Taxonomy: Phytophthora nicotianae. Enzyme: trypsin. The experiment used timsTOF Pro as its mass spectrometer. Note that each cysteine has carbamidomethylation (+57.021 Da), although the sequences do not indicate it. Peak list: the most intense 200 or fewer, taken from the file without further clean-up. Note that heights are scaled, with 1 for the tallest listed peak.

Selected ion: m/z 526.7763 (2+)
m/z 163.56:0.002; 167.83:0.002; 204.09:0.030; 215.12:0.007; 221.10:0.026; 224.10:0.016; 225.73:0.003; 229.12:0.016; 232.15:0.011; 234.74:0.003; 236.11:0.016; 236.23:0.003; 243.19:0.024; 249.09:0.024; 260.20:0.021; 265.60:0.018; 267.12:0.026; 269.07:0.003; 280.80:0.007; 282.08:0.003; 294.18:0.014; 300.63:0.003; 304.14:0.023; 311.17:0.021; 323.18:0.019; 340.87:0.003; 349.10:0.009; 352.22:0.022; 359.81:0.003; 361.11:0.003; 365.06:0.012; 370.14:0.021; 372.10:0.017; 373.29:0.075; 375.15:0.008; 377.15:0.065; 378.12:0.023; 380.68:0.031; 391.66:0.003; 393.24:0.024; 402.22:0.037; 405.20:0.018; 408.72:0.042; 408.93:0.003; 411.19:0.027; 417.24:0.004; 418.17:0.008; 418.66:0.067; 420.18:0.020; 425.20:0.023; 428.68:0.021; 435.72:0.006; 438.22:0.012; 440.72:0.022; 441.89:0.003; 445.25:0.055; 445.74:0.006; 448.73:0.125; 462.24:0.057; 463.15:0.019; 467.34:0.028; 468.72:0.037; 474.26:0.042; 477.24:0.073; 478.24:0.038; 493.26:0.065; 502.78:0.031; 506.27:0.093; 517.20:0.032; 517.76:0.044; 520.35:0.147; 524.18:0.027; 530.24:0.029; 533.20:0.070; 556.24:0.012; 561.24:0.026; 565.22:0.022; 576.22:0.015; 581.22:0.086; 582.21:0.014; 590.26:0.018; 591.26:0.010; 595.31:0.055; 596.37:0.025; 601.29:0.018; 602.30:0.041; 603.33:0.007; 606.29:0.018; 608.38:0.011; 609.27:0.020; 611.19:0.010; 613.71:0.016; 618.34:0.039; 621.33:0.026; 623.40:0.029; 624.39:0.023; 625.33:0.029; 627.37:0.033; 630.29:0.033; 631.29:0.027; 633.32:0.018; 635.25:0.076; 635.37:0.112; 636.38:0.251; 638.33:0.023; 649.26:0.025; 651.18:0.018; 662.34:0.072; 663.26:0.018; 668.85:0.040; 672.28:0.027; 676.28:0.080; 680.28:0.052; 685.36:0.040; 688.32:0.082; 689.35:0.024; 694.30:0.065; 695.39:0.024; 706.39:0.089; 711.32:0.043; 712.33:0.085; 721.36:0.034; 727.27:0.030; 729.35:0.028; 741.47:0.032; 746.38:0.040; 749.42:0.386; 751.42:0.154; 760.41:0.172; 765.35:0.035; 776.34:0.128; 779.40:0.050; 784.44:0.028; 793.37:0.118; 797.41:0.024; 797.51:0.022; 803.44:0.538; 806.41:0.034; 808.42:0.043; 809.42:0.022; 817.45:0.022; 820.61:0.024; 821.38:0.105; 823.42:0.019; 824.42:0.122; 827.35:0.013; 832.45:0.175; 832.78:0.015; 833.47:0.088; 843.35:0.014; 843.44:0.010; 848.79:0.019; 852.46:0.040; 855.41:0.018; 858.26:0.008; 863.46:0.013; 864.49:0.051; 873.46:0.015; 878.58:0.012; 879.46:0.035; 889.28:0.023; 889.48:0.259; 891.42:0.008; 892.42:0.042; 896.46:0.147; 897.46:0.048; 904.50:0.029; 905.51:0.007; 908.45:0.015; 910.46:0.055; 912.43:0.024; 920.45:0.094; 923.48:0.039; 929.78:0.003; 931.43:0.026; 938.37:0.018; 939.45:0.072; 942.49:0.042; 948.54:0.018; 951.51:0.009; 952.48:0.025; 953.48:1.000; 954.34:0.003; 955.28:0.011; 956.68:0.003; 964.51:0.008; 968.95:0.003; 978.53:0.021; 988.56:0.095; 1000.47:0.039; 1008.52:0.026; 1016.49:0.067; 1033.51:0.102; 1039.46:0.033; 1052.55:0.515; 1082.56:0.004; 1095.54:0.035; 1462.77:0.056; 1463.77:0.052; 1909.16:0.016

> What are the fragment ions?
260.20	y2
304.14	b3
373.29	y3
377.15	int NDF
418.17	b4
448.73	y7++
468.72	y8-NH3++
477.24	y8++
520.35	y4
533.20	b5
618.34	y5-NH3
635.37	y5
663.26	b6-NH3
680.28	b6
749.42	y6
776.34	b7-NH3
793.37	b7
889.48	y8-CH4SO
896.46	y7
897.46	y7 isotope
953.48	y8
1052.55	precursor

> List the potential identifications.
VGM[+15.9949]NDFILK
Certainty: near certain

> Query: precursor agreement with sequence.
From the calculated m/z, 526.7759, an error of +0.8 ppm follows.

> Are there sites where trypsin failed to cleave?
No, none.